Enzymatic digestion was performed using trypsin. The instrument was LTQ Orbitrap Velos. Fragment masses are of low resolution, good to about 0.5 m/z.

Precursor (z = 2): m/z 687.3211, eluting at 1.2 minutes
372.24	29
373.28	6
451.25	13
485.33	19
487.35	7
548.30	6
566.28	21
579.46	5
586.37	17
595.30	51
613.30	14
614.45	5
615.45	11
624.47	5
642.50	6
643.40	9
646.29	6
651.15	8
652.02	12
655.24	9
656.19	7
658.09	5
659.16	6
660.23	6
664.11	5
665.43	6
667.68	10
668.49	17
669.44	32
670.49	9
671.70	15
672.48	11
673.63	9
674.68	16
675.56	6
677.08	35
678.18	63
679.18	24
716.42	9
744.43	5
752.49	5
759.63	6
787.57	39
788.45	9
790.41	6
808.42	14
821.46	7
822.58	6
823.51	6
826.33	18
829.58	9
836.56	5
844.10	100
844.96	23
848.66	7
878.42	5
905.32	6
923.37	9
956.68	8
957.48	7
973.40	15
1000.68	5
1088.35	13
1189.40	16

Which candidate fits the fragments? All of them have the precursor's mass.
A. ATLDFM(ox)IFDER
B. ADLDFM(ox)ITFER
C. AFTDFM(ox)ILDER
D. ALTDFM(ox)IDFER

Chosen: D (ALTDFM(ox)IDFER). A count of matched b and y ions gives 9 for A, 5 for B, 1 for C and 13 for D.

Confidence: 99%
Fragment annotation:
451.25 y3
487.35 y7^2
566.28 y4
595.30 y9^2
652.02 y10^2
678.18 p-18^2
790.41 b7-18
808.42 b7
826.33 y6
905.32 b8-18
923.37 b8
973.40 y7
1088.35 y8
1189.40 y9